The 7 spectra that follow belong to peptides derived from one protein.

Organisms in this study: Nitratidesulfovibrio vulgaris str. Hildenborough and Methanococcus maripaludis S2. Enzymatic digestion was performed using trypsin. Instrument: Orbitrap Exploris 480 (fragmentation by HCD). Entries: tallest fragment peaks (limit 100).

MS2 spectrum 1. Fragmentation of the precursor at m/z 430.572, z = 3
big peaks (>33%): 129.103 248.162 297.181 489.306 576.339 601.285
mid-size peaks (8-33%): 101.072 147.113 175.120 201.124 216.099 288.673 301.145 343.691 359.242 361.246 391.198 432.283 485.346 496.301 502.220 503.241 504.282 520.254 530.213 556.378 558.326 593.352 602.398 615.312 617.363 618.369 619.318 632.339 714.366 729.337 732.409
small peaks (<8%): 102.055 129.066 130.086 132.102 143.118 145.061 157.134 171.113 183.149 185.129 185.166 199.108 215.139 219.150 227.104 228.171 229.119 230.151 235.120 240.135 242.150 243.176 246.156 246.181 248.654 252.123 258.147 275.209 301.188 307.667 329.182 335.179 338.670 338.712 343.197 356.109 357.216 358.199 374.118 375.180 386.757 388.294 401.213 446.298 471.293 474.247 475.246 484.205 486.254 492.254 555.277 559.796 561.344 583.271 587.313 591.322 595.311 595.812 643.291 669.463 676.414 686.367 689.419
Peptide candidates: {"VKEEDISGALTK": "99%"}
Interpreted peaks: 102.06: imm E, 129.10: y1-H2O, 130.09: y1-NH3, 147.11: y1, 216.10: int. SGA, 228.17: b2, 230.15: y2-H2O, 235.12: b4-NH3++, 240.14: int. ISG-H2O, 242.15: int. GAL, 248.16: y2, 258.15: int. ISG, 288.67: y6++, 301.15: b5++, 329.18: int. ISGA, 343.20: int. GALT, 356.11: int. EED-H2O, 357.22: b3, 361.25: y3, 374.12: int. EED, 432.28: y4, 471.29: y5-H2O, 486.25: b4, 489.31: y5, 558.33: y6-H2O, 576.34: y6, 583.27: b5-H2O, 587.31: y11-NH3++, 595.81: y11++, 601.29: b5, 689.42: y7, 714.37: b6
Looks chimeric with: RAYEVLAPLKK (3+), giving 275.21: y2, 388.29: y3, 485.35: y4, 520.25: b4, 619.32: b5, 669.46: y6, 732.41: b6

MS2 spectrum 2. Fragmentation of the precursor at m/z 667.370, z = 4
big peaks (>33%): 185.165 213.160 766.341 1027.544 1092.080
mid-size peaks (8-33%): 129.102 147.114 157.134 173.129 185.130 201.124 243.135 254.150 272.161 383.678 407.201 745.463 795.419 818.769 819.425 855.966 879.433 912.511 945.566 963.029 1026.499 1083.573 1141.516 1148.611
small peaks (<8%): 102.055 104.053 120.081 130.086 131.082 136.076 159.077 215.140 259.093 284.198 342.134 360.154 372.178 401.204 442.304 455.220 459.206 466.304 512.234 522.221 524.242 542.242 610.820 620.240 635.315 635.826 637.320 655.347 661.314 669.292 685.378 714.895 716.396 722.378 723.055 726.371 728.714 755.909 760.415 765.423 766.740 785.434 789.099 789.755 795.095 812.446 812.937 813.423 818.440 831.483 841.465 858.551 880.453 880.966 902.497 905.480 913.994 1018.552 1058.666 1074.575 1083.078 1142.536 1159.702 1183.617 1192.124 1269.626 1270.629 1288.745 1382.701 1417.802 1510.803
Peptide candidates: {"VLASIEETLSIKIKDFLPFDMEK": "99%"}
Interpreted peaks: 102.06: imm E, 104.05: imm M, 120.08: imm F, 129.10: y1-H2O, 130.09: y1-NH3, 131.08: int. AS-CO, 147.11: y1, 157.13: int. LA-CO, 159.08: int. AS, 173.13: int. SI-CO, 185.13: int. LA, 185.17: a2, 201.12: int. SI, 213.16: b2, 215.14: int. TL, 243.14: int. IE, 254.15: int. LAS-H2O, 259.09: int. EE, 272.16: int. LAS, 284.20: b3, 360.15: int. PFD, 372.18: int. IEE, 383.68: y6++, 401.20: int. ASIE, 407.20: y3, 442.30: int. LSIK, 466.30: b5-H2O, 522.22: y4, 620.24: int. PFDME, 635.32: y10++, 669.29: y5, 685.38: y17+++, 755.91: y12++, 766.34: y6, 795.10: y20+++, 812.45: y13++, 818.77: y21+++, 855.97: y14++, 879.43: y7, 912.51: y15++, 963.03: y16++, 1018.55: y17-H2O++, 1026.50: y8, 1027.54: y17++, 1083.08: y18-H2O++, 1083.57: y18-NH3++, 1092.08: y18++, 1141.52: y9, 1148.61: y19++, 1183.62: y20-NH3++, 1192.12: y20++, 1269.63: y10, 1270.63: y10 M+1, 1382.70: y11, 1510.80: y12

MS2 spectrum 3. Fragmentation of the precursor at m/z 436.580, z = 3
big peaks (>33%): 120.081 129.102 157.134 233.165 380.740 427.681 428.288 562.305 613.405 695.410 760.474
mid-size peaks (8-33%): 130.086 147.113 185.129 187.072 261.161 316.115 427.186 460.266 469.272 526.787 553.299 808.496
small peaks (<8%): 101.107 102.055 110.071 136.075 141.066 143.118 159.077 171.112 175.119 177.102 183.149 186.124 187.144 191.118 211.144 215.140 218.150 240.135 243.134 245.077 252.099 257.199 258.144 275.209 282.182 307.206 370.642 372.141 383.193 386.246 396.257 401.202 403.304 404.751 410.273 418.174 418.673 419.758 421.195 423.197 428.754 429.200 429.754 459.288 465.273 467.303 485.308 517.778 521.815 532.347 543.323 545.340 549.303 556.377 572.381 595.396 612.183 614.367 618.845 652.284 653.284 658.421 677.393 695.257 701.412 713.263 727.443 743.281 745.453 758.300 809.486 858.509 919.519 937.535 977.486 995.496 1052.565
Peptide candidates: {"AIADEIYEKKK": "99%"}
Interpreted peaks: 101.11: imm K, 102.06: imm E, 129.10: y1-H2O, 130.09: y1-NH3, 136.08: imm Y, 147.11: y1, 157.13: a2, 185.13: b2, 257.20: y2-H2O, 275.21: y2, 316.12: int. ADE, 403.30: y3, 404.75: y6++, 429.20: int. IADE, 460.27: y7-H2O++, 469.27: y7++, 517.78: y8-H2O++, 526.79: y8++, 532.35: y4, 549.30: int. YEKK, 553.30: y9-H2O++, 562.31: y9++, 618.85: y10++, 695.41: y5, 808.50: y6, 919.52: y7-H2O, 937.54: y7, 1052.57: y8

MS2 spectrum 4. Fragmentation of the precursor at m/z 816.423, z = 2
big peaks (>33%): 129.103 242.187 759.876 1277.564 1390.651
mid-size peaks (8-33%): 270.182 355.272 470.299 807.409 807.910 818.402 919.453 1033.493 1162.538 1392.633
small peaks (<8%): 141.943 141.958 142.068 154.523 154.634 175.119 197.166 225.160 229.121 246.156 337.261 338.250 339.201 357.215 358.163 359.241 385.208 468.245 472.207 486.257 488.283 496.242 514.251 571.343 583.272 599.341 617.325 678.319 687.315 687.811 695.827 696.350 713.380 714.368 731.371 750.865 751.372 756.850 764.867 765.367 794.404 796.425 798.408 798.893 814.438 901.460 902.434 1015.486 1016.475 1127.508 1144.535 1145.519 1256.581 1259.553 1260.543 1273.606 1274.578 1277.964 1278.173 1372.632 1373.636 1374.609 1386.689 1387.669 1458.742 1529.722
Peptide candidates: {"IKIDENTSNEEIAR": "99%"}
Interpreted peaks: 175.12: y1, 225.16: b2-NH3, 229.12: int. ID, 242.19: b2, 246.16: y2, 337.26: b3-H2O, 338.25: b3-NH3, 355.27: b3, 357.22: int. KID, 358.16: int. IDE, 359.24: y3, 470.30: b4, 472.21: int. IDEN, 486.26: int. KIDE, 488.28: y4, 571.34: a5, 599.34: b5, 617.33: y5, 687.32: y12-NH3++, 687.81: y12-NH3++ M+1, 695.83: y12++, 696.35: b6-NH3, 713.38: b6, 731.37: y6, 750.87: y13-H2O++, 751.37: y13-NH3++, 759.88: y13++, 796.43: b7-H2O, 807.41: prec-H2O++, 807.91: prec-NH3++, 814.44: b7, 818.40: y7, 901.46: b8, 902.43: y8-NH3, 919.45: y8, 1016.48: y9-NH3, 1033.49: y9, 1145.52: y10-NH3, 1162.54: y10, 1256.58: b11-NH3, 1259.55: y11-H2O, 1260.54: y11-NH3, 1273.61: b11, 1277.56: y11, 1372.63: y12-H2O, 1373.64: y12-NH3, 1386.69: b12, 1390.65: y12

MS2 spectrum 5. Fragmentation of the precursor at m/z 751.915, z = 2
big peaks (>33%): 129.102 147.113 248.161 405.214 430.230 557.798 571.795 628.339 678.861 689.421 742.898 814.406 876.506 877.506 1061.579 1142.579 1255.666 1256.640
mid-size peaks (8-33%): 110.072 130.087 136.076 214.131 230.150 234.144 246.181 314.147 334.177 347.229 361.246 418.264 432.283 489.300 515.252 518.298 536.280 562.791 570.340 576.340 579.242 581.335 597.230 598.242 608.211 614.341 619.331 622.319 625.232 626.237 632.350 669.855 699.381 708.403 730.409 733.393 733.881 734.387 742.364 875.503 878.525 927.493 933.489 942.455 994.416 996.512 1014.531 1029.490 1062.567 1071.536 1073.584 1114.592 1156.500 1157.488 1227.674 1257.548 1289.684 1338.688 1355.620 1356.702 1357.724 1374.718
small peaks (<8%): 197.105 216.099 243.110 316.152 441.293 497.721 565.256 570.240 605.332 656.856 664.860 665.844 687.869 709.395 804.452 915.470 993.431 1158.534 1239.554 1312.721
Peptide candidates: {"GRVKEEDISGALTK": "99%"}
Interpreted peaks: 129.10: y1-H2O, 130.09: y1-NH3, 147.11: y1, 197.11: b2-NH3, 214.13: b2, 216.10: int. SGA, 230.15: y2-H2O, 248.16: y2, 316.15: int. DIS, 361.25: y3, 432.28: y4, 441.29: b4, 489.30: y5, 536.28: b10++, 562.79: b11-H2O++, 570.34: b5, 571.80: b11++, 576.34: y6, 619.33: b12-H2O++, 628.34: b12++, 669.86: b13-H2O++, 678.86: b13++, 689.42: y7, 699.38: b6, 742.90: prec-H2O++, 804.45: y8, 814.41: b7, 915.47: y9-H2O, 927.49: b8, 933.49: y9, 996.51: b9-H2O, 1014.53: b9, 1071.54: b10, 1114.59: a11, 1142.58: b11, 1227.67: a12, 1255.67: b12, 1289.68: y12, 1338.69: b13-H2O, 1356.70: b13

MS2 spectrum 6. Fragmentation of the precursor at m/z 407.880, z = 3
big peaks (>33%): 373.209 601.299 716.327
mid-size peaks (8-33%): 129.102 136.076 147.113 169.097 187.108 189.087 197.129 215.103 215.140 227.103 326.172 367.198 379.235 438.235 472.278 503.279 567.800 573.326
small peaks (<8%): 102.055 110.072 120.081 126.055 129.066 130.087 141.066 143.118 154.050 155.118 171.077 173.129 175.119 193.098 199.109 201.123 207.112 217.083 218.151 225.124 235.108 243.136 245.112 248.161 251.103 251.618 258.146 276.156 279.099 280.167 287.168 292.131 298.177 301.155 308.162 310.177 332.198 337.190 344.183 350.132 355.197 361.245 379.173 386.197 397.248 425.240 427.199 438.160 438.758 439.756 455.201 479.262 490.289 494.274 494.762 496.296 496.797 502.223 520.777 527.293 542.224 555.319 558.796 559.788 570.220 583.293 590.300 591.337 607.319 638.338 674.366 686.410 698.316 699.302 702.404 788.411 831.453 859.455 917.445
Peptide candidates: {"SEERIQFNAK": "99%"}
Interpreted peaks: 102.06: imm E, 120.08: imm F, 129.10: y1-H2O, 130.09: y1-NH3, 147.11: y1, 189.09: a2, 201.12: y2-NH3, 217.08: b2, 218.15: y2, 251.62: b4++, 308.16: b5++, 332.20: y3, 438.76: y7++, 479.26: y4, 494.27: y8-H2O++, 494.76: y8-NH3++, 502.22: b4, 503.28: y8++, 558.80: y9-H2O++, 567.80: y9++, 590.30: y5-NH3, 607.32: y5
Looks chimeric with: VDYAGYK (2+), giving 215.10: b2, 310.18: y2, 367.20: y3, 438.24: y4, 601.30: y5, 716.33: y6

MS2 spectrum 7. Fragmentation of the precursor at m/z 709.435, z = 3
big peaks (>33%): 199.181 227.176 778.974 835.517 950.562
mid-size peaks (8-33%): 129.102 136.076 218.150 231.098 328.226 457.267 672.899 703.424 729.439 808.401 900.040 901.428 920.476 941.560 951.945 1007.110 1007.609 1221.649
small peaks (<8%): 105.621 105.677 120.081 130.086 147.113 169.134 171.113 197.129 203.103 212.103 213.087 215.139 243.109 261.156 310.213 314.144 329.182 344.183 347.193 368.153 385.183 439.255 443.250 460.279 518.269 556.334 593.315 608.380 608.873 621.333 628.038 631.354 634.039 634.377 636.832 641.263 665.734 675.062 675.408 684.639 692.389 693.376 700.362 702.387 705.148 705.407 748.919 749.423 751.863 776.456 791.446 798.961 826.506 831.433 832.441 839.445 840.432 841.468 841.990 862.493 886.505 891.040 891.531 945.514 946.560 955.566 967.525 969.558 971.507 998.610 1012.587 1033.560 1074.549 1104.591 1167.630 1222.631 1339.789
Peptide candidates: {"LLTEIVLERLGITSKIEAK": "99%"}
Interpreted peaks: 129.10: y1-H2O, 130.09: y1-NH3, 147.11: y1, 171.11: int. LG, 197.13: int. LT-H2O, 199.18: a2, 203.10: int. TE-CO, 213.09: int. TE-H2O, 215.14: int. LT, 218.15: y2, 227.18: b2, 231.10: int. TE, 310.21: b3-H2O, 328.23: b3, 329.18: y3-H2O, 344.18: int. LTE, 347.19: y3, 439.26: b4-H2O, 443.25: y4-NH3, 457.27: b4, 460.28: y4, 608.38: y11++, 672.90: y12++, 675.41: y6, 703.42: prec-H2O+++, 729.44: y13++, 776.46: y7, 778.97: y14++, 826.51: y15-H2O++, 835.52: y15++, 891.04: y16-H2O++, 891.53: y16-NH3++, 900.04: y16++, 941.56: y17-H2O++, 946.56: y9, 950.56: y17++, 1007.11: y18++, 1007.61: y18++ M+1

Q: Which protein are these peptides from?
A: Conserved hypothetical archaeal protein (MMP0059, Q6M158, Methanococcus maripaludis).

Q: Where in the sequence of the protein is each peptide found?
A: SEERIQFNAK (2-11), IKIDENTSNEEIAR (21-34), VLASIEETLSIKIKDFLPFDMEK (35-57), AIADEIYEKKK (60-70), GRVKEEDISGALTK (71-84), VKEEDISGALTK (73-84), LLTEIVLERLGITSKIEAK (110-128).

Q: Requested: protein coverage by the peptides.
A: 91 of 140 amino acid residues (65%).